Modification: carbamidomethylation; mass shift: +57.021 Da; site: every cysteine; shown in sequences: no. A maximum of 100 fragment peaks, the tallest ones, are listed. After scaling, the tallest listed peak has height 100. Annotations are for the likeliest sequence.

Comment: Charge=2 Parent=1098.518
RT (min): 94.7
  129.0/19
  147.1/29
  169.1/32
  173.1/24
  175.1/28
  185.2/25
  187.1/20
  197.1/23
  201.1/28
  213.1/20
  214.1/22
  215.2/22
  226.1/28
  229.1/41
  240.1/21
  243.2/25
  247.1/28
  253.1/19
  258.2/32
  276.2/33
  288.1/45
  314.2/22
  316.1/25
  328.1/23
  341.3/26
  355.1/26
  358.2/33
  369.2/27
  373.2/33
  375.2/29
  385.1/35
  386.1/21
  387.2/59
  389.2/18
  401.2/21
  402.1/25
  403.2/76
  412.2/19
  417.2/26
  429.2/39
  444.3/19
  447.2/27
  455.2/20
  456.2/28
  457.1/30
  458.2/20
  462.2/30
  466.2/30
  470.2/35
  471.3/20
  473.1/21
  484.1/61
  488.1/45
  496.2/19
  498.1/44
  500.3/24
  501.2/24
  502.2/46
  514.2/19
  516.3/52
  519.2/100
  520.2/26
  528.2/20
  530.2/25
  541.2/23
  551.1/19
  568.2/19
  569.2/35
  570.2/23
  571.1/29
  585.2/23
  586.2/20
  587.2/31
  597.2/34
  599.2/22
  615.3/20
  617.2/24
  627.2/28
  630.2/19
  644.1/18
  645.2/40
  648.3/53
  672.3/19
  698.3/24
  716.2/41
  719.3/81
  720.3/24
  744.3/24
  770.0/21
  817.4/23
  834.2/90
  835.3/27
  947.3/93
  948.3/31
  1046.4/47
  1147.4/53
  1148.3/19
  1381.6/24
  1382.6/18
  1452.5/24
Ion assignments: 519.2 -> y5, 947.3 -> y9, 834.2 -> y8, 719.3 -> y7, 484.1 -> b5-H2O, 387.2 -> b4, 648.3 -> y6, 1147.4 -> y11, 1046.4 -> y10, 502.2 -> b5, 597.2 -> b6-H2O, 276.2 -> y2, 948.3 -> y9 iso1, 587.2 -> a6, 462.2 -> y4, 147.1 -> y1, 375.2 -> y3, 835.3 -> y8 iso1, 369.2 -> b4-H2O, 520.2 -> y5 iso1, 1381.6 -> y13, 720.3 -> y7 iso1, 1452.5 -> y14, 744.3 -> b7, 197.1 -> b2-H2O, 817.4 -> y8-NH3, 215.2 -> b2, 615.3 -> b6, 187.1 -> a2, 129.0 -> y1-H2O, 444.3 -> y4-H2O, 1148.3 -> y11 iso1, 630.2 -> y6-H2O, 1382.6 -> y13 iso1
Match: VN(+0.98)GDDLEASFTVIDAEGSVEK - 0.80

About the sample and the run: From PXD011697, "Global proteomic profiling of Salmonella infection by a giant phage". Organism(s): Salmonella phage SPN3US. Experimental condition: material: cells; medium: M9CA medium with glucose. Digestion enzyme: trypsin. Acquired on Orbitrap Fusion Lumos. Fragments were measured at unit resolution, so match them within 0.5 m/z.